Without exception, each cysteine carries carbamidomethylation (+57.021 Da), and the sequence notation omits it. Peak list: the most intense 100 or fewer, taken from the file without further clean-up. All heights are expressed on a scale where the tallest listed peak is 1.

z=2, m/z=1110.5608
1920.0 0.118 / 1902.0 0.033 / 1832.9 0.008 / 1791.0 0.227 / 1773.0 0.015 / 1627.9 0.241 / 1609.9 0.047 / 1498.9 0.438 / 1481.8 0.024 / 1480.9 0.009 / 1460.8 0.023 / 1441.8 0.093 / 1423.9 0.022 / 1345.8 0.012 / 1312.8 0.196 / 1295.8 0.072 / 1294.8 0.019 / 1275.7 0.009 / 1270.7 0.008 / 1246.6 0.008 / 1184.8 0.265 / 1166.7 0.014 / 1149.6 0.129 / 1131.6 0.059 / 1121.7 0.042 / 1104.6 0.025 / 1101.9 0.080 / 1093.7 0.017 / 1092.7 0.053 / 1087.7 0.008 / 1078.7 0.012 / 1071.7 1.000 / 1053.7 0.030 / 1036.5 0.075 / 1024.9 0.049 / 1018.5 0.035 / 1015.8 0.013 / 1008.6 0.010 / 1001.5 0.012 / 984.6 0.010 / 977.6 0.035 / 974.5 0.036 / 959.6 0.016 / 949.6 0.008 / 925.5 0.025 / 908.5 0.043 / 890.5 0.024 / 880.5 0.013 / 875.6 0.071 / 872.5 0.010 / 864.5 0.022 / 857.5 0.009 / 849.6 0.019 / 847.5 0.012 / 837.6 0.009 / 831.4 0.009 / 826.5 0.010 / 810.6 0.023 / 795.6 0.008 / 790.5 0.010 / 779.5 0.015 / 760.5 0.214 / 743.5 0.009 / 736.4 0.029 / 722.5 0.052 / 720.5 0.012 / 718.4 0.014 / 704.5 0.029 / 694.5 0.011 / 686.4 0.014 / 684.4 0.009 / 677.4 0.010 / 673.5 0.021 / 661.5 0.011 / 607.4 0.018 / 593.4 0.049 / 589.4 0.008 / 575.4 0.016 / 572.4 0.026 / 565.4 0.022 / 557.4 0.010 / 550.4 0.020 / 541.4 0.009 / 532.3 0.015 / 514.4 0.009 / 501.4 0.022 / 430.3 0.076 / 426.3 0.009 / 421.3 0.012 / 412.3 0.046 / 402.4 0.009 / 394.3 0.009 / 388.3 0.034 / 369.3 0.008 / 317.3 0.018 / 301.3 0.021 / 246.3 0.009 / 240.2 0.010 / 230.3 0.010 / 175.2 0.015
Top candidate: ATKEYEGEQLPVDSTALAAAR [firm, 99%]
Chemical formula: C95H154N26O35; Calculated monoisotopic mass: 2219.1070 Da; Share of listed intensity explained: 83%; Backbone bonds with an ion: 17 of 20; Measured neutral mass: 2219.107 Da; Residues whose order the peaks leave open: A1-T2, A19-R21
Peak assignments: 317.3 y3, 388.3 y4, 501.4 y5, 572.4 y6, 673.5 y7, 760.5 y8, 875.6 y9, 974.5 y10, 1071.7 y11, 1184.8 y12, 1312.8 y13, 1441.8 y14, 1498.9 y15, 1627.9 y16, 1791.0 y17, 1920.0 y18, 1024.9 y19++, 301.3 b3, 430.3 b4, 593.4 b5, 722.5 b6, 908.5 b8, 1036.5 b9, 1149.6 b10, 1345.8 b12, 1460.8 b13, 1053.7 y11-H2O, 1295.8 y13-NH3, 1423.9 y14-H2O, 1481.8 y15-NH3, 1609.9 y16-H2O, 1902.0 y18-H2O, 412.3 b4-H2O, 704.5 b6-H2O, 890.5 b8-H2O, 1018.5 b9-H2O, 1131.6 b10-H2O, 565.4 a5, 1121.7 a10, 1101.9 precursor-H2O++

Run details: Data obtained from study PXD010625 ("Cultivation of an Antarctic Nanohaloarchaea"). The study cultivates the Antarctic nanohaloarchaeon Candidatus Nanohaloarchaeum antarcticus and shows it depends on the haloarchaeal host Halorubrum lacusprofundi. Proteomics of an enrichment co-culture rich in the nanohaloarchaeon assessed its metabolic pathways and the very large SPEARE protein. Protein from one culture was separated by gel electrophoresis into molecular-weight slices, and each slice was analysed. Conditions of this sample: run type: fraction series; organism: Candidatus Nanohaloarchaeum antarcticus with Halorubrum lacusprofundi (enrichment co-culture); material: cells (whole cell protein extract); extract: SDS-PAGE gel slice, in-gel trypsin digest; fraction: gel slice 52-95 kDa. Protein cleavage by trypsin. Measurements were performed with Orbitrap Fusion Lumos as the instrument. The fragment scans are low resolution (about ±0.5 m/z).